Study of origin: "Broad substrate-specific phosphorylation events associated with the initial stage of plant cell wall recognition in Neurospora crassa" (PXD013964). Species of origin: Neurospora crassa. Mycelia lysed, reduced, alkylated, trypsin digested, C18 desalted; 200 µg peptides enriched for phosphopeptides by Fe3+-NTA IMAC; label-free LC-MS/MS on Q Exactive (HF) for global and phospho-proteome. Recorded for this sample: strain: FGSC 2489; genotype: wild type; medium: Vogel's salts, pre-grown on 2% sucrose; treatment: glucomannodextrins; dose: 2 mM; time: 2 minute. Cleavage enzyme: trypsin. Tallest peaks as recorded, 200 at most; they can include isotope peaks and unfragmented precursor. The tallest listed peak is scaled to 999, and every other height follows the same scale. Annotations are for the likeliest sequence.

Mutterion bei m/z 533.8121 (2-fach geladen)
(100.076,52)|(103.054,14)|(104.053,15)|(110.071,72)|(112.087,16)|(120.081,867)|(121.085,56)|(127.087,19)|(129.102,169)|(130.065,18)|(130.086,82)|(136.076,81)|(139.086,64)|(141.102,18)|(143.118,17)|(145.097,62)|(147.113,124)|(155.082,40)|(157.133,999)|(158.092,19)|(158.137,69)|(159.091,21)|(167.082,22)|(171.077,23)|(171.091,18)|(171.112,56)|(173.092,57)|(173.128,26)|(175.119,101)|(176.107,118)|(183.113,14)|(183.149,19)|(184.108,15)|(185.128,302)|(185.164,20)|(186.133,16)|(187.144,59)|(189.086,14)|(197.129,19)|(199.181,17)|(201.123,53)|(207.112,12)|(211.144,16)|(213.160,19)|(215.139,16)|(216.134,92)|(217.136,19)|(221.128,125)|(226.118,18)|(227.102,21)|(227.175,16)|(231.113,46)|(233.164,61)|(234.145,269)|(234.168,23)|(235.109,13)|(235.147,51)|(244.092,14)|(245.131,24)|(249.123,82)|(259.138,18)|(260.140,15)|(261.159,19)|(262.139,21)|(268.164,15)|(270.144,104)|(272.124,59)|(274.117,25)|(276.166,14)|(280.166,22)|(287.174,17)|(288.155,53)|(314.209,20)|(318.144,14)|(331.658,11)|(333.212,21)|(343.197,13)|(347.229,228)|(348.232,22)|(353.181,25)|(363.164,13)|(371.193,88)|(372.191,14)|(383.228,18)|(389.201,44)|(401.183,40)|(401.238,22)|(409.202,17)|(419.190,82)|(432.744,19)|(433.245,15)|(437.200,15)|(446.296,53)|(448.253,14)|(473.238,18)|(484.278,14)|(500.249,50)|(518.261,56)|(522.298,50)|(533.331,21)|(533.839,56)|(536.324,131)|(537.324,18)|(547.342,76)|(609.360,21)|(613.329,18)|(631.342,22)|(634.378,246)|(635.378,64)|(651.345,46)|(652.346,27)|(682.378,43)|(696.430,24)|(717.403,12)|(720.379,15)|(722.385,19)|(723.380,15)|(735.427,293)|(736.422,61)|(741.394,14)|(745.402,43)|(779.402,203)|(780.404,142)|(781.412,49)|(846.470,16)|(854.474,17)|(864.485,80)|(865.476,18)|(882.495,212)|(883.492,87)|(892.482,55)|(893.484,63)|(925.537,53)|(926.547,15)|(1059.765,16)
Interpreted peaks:
120.08 F immonium
121.09 F immonium+i
129.10 y1-18
130.09 y1-17
147.11 y1
157.13 a2
158.14 a2+i
171.08 TS-18 internal
173.13 TV-28 internal
183.11 TV-18 internal
185.13 b2
185.16 VL-28 internal
186.13 b2+i
189.09 TS internal
201.12 TV internal
213.16 VL internal
216.13 y2-18
217.14 y2-18+i
221.13 FT-28 internal
231.11 FT-18 internal
233.16 LF-28 internal
234.15 y2
234.17 LF-28 internal+i
235.15 y2+i
249.12 FT internal
261.16 LF internal
270.14 STV-18 internal
288.16 STV internal
314.21 TVL internal
347.23 y3
348.23 y3+i
389.20 TSTV internal
401.24 STVL internal
432.74 y8-18^2
433.25 y8-18^2+i
437.20 FTST internal
446.30 y4
547.34 y5
634.38 y6
635.38 y6+i
735.43 y7
864.49 y8-18
865.48 y8-17
882.50 y8
883.49 y8+i
Candidates, best first:
1. ALFTSTVLSK - 0.99
Mods: none
Calculated mass: 1065.6070 Da
Mass error: +2.5 ppm
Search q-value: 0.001
Protein: Thiamine thiazole synthase (NCU06110, Q1K6I4)
Location: 160-169
Protein's organism: Neurospora crassa
Measured neutral mass: 1065.610 Da
Cleavage: one end was not made by the enzyme